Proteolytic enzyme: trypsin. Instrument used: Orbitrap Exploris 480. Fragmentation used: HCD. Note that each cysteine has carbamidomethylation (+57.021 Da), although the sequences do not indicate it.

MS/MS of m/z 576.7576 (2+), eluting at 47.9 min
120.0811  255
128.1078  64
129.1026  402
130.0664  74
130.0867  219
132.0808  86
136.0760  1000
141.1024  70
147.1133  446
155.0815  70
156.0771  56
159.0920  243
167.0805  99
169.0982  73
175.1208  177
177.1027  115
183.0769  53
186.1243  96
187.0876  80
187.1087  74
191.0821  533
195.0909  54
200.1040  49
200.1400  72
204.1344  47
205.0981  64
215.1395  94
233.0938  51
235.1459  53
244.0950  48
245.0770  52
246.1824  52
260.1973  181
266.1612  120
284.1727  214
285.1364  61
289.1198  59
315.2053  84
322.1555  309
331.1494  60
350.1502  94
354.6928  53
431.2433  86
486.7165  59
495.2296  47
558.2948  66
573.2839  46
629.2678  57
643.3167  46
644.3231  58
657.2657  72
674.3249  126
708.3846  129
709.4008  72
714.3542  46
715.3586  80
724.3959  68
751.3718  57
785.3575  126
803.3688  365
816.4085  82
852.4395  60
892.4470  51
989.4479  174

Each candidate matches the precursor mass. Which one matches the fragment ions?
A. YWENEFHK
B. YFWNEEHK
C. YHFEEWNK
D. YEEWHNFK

Answer: A
Count the b and y ions that match: 8 for A, 4 for B, 4 for C and 3 for D.

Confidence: 99%
Peak annotations: 136.08 imm. Y | 147.11 y_1 | 129.10 y_1-H2O | 803.37 y_6 | 322.16 a_2 | 120.08 imm. F | 159.09 imm. W | 130.09 y_1-NH3 | 284.17 y_2 | 989.45 y_7 | 785.36 y_6-H2O | 674.32 y_5 | 266.16 y_2-H2O | 350.15 b_2 | 431.24 y_3 | 285.14 int FH | 486.72 y_7-NH3²⁺ | 244.10 int EN | 495.23 y_7²⁺